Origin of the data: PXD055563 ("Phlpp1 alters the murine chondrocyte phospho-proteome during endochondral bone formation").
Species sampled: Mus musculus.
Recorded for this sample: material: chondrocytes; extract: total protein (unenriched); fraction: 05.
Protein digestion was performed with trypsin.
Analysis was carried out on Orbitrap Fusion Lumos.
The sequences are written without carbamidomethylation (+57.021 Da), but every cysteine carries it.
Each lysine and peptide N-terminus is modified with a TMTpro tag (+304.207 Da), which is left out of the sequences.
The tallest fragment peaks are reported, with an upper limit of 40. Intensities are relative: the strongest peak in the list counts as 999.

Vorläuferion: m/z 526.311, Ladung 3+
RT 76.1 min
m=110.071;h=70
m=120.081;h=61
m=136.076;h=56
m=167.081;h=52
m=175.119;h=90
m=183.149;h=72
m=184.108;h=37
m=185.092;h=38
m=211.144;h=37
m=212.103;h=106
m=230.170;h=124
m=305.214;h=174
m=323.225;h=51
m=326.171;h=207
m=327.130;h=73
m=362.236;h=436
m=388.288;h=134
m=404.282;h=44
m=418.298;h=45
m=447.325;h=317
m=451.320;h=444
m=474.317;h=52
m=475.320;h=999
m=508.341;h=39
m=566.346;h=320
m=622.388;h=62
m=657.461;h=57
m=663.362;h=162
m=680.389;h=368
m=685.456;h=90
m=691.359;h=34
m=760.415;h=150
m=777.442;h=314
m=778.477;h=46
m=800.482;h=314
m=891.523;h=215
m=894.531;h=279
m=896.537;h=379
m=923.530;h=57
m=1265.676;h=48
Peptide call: GIPLDPNDK
Assignment confidence: firm, 99%
Mods: only the fixed ones | Intensity explained: 70% | Bonds covered: 7 of 8 | Protein: Prolow-density lipoprotein receptor-related protein 1 (Lrp1, Q91ZX7) | Taxon: Mus musculus | Observed mass: 1575.911 Da
Ion assignments:
183.149: IP-CO internal
184.108: PN-CO internal
211.144: IP internal
212.103: PN internal
305.214: whole tag
326.171: PLD internal
327.130: DPN internal
362.236: b1
447.325: a2
451.320: y1
475.320: b2
566.346: y2
657.461: a4
663.362: y3-NH3
680.389: y3
685.456: b4
760.415: y4-NH3
777.442: y4
800.482: b5